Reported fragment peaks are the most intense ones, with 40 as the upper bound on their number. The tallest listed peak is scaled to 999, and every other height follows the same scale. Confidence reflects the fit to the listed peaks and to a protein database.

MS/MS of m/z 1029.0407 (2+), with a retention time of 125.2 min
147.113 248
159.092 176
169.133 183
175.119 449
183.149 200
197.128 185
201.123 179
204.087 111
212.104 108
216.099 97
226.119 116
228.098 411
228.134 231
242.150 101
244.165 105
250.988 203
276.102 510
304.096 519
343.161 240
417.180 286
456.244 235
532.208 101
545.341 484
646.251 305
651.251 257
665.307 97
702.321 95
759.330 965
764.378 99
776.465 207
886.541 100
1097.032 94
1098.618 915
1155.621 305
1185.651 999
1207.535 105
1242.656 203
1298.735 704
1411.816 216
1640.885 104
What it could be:
#1 [+57.0215]-DMIDNLLSPDLIDGVLTR [65%]
#2 D[+57.0215]MIDNLLSPDLIDGVLTR [5%]
#3 something else [30%]
Neutral mass: 2056.067 Da
Peak assignments (top candidate): 175.119 -> y_1 | 201.123 -> LS internal | 228.134 -> NL internal | 276.102 -> a_2 | 304.096 -> b_2 | 343.161 -> IDN internal | 417.180 -> b_3 | 456.244 -> IDNL internal | 532.208 -> b_4 | 545.341 -> y_5 | 646.251 -> b_5 | 759.330 -> b_6 | 886.541 -> y_8 | 1098.618 -> y_10 | 1185.651 -> y_11 | 1298.735 -> y_12 | 1411.816 -> y_13 | 1640.885 -> y_15

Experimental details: Sample source (organism): Homo sapiens. Proteolysis: trypsin. Which instrument and fragmentation? Q Exactive Plus and HCD.